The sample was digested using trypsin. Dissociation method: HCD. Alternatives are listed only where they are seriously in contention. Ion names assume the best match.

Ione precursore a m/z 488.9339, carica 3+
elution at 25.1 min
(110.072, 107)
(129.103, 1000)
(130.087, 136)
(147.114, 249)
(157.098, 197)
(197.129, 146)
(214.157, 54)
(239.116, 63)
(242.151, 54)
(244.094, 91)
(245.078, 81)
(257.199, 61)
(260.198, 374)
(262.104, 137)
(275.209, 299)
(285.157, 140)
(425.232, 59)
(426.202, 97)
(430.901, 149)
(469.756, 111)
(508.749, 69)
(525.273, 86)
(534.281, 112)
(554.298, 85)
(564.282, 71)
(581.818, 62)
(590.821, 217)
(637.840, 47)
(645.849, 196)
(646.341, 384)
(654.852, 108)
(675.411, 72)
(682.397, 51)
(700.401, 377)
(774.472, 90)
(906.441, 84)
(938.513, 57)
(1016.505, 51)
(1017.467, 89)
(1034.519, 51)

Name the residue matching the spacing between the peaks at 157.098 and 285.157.
The distance between the peaks is 128.059, which fits the residue mass of glutamine (Q), 128.059.

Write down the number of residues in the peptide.
13 residues in total.

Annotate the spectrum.
a(2) 129.10, y(11)-NH3^2 646.34, y(6) 700.40, y(2) 275.21, y(1) 147.11, y(10)^2 590.82, b(2) 157.10, y(11)-H2O^2 645.85, b(3) 285.16, y(1)-NH3 130.09, y(9)^2 534.28, y(8)^2 469.76, y(11)^2 654.85, imm. H 110.07, int(PNVD) 426.20, y(9)-H2O^2 525.27, int(PNVDK) 554.30, int(TH) 239.12, y(10)-H2O^2 581.82, y(2)-H2O 257.20, y(8) 938.51, int(QL) 242.15, int(QL-CO) 214.16, y(6)-H2O 682.40

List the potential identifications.
GVQLQ(+0.98)THPNVDKK [confident, 99%]

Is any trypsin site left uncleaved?
1, located after K12.

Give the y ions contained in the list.
y1, y2, y6, y8, y9, y10 and y11.

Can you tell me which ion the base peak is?
m/z 129.103: a(2), the first 2 residues (GV), charge 1+, minus CO.